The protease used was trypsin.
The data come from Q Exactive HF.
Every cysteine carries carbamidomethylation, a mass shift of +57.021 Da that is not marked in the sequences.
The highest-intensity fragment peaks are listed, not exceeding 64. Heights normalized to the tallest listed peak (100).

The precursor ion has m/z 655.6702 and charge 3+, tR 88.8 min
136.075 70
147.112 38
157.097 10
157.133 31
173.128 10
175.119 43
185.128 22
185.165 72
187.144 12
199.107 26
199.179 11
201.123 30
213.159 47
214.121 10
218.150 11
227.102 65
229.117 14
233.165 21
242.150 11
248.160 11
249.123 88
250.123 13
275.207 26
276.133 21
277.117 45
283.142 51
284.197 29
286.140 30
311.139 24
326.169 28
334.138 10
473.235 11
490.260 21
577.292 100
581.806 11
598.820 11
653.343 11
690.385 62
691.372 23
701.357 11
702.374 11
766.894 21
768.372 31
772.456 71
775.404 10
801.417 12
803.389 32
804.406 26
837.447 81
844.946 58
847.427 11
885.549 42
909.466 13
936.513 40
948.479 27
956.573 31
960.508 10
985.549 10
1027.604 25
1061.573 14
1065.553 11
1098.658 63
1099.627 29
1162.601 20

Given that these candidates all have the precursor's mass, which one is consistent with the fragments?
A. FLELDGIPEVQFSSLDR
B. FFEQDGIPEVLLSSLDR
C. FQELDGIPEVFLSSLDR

C: FQELDGIPEVFLSSLDR. b and y ion matches: 4 for A, 5 for B and 12 for C.

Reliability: 99%
Peaks accounted for: 175.119 y1, 276.133 b2, 286.140 int LDG, 326.169 int PEV, 473.235 y4-NH3, 490.260 y4, 577.292 y5, 581.806 y10++, 690.385 y6, 803.389 b7, 837.447 y7, 909.466 y16++, 936.513 y8, 1065.553 y9, 1162.601 y10